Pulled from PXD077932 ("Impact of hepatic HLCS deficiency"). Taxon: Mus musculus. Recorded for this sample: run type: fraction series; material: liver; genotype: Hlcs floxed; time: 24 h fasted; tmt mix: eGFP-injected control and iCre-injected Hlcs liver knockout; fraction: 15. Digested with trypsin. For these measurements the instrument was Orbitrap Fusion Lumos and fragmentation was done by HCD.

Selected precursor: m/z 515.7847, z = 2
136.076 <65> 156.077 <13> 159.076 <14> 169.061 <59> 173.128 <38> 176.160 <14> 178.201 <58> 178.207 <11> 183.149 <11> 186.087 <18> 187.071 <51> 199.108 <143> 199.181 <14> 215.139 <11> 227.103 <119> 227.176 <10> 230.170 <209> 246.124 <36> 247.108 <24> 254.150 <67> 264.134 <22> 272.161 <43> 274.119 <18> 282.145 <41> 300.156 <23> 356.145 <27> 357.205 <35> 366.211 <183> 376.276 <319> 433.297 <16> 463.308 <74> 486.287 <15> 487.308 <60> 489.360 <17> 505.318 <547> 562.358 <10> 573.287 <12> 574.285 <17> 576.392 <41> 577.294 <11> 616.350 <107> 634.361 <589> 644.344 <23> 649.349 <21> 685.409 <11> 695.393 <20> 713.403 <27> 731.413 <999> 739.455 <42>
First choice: [Acetyl]-GSLPEEK[TMT6plex]
Confidence: near certain
PTMs: acetylation on the N-terminus and a TMT 6/10/11-plex tag on K7
Chemical formula: C42[13C]4H76N9[15N]O16
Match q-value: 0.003
Protein's organism: Mus musculus
Precursor neutral mass: 1029.555 Da
Residues whose order the peaks leave open: G1-S2
Matched peaks: 159.076 -> a2; 169.061 -> b2-H2O; 187.071 -> b2; 199.108 -> int(PE-CO); 227.103 -> int(PE); 230.170 -> intact tag; 272.161 -> a3; 282.145 -> b3-H2O; 300.156 -> b3; 356.145 -> int(PEE); 357.205 -> y4-H2O++; 366.211 -> y4++; 376.276 -> y1; 487.308 -> y2-H2O; 505.318 -> y2; 616.350 -> y3-H2O; 634.361 -> y3; 713.403 -> y4-H2O; 731.413 -> y4